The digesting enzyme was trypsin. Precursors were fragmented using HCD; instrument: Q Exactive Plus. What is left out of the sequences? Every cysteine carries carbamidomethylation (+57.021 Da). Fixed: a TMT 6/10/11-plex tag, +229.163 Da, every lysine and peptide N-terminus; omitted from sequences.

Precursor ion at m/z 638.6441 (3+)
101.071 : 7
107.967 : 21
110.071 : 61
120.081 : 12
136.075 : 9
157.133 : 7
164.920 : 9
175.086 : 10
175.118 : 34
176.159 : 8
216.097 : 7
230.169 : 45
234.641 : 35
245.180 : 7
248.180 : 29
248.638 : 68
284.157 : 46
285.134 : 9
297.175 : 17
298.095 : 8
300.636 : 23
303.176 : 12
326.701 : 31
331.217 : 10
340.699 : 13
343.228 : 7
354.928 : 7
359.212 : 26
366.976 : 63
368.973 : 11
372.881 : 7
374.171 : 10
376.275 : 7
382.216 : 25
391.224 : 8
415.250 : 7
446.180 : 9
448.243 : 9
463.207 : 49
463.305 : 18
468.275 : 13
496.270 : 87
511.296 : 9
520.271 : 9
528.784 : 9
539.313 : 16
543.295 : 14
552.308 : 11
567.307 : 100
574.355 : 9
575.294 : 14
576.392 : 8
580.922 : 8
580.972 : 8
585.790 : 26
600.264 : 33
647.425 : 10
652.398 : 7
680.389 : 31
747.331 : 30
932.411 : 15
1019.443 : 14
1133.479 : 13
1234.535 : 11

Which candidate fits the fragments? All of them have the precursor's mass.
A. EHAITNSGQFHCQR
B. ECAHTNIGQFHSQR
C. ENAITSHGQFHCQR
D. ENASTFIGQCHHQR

A = EHAITNSGQFHCQR.

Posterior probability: 99%
Assignments:
y1	175.118
y2	303.176
y3	463.207
y4	600.264
y4^2+	300.636
y5	747.331
y5^2+	374.171
y7	932.411
y8	1019.443
y9	1133.479
y10	1234.535
b1	359.212
b2	496.270
b2^2+	248.638
b3	567.307
b3^2+	284.157
b4	680.389
b4^2+	340.699
b5^2+	391.224
b6^2+	448.243
b8^2+	520.271
y3-NH3	446.180
b5-H2O^2+	382.216
b9-H2O^2+	575.294
a1	331.217
a2	468.275
a3	539.313
a4	652.398
int TN	216.097
int FH	285.134
int HC	298.095
Q immonium	101.071
H immonium	110.071
F immonium	120.081
cleaved tag	230.169